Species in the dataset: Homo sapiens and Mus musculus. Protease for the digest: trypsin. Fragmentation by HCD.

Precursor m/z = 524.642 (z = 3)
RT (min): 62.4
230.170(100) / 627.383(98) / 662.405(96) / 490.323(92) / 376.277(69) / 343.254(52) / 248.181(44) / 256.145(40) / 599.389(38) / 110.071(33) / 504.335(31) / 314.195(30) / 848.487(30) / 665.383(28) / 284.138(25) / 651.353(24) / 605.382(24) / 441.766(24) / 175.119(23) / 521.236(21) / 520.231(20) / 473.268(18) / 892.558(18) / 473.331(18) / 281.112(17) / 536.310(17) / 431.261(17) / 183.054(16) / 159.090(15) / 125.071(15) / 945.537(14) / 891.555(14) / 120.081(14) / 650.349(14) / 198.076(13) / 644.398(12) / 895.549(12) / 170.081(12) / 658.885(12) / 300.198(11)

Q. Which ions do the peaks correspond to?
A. imm H 110.071, imm F 120.081, imm W 159.090, tag ion 230.170, internal PW-CO 256.145, internal PW 284.138, b3++ 314.195, b1 343.254, y1 376.277, y6++ 473.268, b2 490.323, y2 504.335, a3 599.389, y3 605.382, b3 627.383, y4-H2O 644.398, y4 662.405, y5 848.487, y6 945.537

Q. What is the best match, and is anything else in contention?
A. [+229.1629]-LFHPWGTQK[+229.1629]
Confidence: 0.99

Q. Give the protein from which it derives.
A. Tripartite motif-containing protein 46 (TRIM46, Q7Z4K8, Homo sapiens), residues 200 to 208 (shared; other genes: 1).

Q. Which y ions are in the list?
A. y1, y2, y3, y4, y5 and y6.

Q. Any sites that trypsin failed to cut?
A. Zero missed sites.